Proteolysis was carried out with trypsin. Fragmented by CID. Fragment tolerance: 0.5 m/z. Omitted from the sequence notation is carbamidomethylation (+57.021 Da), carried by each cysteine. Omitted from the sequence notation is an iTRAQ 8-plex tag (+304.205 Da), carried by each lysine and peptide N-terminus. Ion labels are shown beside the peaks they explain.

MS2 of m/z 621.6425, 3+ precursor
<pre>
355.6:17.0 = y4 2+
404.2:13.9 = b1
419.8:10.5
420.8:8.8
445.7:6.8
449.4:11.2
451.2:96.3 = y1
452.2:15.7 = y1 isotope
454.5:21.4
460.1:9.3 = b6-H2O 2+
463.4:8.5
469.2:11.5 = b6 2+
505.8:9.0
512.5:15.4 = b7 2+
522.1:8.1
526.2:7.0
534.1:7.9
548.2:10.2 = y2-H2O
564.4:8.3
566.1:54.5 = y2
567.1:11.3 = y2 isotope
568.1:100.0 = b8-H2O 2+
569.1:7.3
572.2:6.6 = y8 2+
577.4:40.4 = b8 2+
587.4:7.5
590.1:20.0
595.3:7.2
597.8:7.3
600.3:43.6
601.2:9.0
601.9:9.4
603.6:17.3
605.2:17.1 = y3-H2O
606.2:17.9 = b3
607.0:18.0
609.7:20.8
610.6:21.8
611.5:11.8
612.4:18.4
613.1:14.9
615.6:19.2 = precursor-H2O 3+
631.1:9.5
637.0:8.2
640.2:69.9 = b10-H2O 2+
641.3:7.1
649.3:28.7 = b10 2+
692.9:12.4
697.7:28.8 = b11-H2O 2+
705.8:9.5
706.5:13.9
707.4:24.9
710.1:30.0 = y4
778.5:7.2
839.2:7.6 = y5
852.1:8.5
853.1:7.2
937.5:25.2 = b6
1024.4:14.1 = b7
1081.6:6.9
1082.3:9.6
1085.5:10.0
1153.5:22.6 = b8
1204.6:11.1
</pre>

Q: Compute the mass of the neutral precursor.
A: 1861.906 Da, calculated as (m/z − 1.00728) × 3.

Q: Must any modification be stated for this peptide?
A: None to report.

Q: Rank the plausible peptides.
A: VSDDSESESGDK (0.99)

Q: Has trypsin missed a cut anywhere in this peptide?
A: No missed sites.